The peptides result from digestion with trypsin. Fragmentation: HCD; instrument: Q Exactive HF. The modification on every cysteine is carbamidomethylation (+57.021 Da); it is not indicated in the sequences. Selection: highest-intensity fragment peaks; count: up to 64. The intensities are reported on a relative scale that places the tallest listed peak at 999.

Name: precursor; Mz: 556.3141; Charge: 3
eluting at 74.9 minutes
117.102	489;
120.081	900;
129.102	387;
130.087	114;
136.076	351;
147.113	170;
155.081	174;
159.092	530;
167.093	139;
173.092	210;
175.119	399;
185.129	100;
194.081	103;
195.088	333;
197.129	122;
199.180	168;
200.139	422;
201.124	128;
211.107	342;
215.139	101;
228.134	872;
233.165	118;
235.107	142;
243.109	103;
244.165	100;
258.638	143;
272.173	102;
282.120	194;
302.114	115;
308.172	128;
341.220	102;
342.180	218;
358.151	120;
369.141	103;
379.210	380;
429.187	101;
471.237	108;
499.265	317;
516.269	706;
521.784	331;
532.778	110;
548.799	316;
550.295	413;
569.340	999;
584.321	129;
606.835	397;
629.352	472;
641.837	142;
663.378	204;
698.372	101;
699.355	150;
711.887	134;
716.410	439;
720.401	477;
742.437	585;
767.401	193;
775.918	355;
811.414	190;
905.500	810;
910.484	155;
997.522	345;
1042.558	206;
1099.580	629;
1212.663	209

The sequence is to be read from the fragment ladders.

At charge 3+, a precursor m/z of 556.3141 gives a neutral mass of 1665.920 Da.

The y-ion series, read from the C-terminus, with a start of 19.018 (water plus a proton):
y1 175.119: +156.101 = R
y3 379.210: +204.091 = a gap, perhaps F + G
y4 516.269: +137.059 = H
y5 629.352: +113.083 = L/I
y6 742.437: +113.085 = L/I
y7 905.500: +163.063 = Y
y8 1042.558: +137.058 = H
y9 1099.580: +57.022 = G
y10 1212.663: +113.083 = L/I
What remains between the final y ion and the whole peptide (MH+)? 454.26 = a gap of unknown composition

b series | from N-terminus | start H+ (1.007):
b2 228.134: +227.127 = a gap, perhaps A + R, or L/I + N, or Q + V
b3 342.180: +114.046 = N

The complement of y 1212.663 lies 113.09 from b 342.180: L/I

The steps fix <227.127>NLLGHYLLH<204.091>R, where a mass stands for residues that they leave open. Mass does not tell L from I, so L stands for either.

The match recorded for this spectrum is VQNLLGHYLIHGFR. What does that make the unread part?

VQ accounts for the 227.127 gap (calc. 227.127).
GF accounts for the 204.091 gap (calc. 204.090).
Its calculated mass is 1665.910 Da, and the precursor gives 1665.920.

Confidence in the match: confident, 99%
Assigned peaks: 120.081 imm F, 228.134 b2+, 905.500 y7+, 516.269 y4+, 1099.580 y9+, 742.437 y6+, 720.401 y12++, 629.352 y5+, 200.139 a2+, 550.295 y9++, 175.119 y1+, 606.835 y10++, 379.210 y3+, 775.918 y13-NH3++, 136.076 imm Y, 211.107 b2-NH3+, 195.088 int. GH, 521.784 y8++, 342.180 b3+, 1212.663 y10+, 1042.558 y8+, 663.378 y11++, 258.638 y4++, 167.093 int. GH-CO, 711.887 y12-NH3++, 308.172 int. LGH, 358.151 int. GHY, 471.237 int. LGHY, 243.109 int. QN, 341.220 int. NLL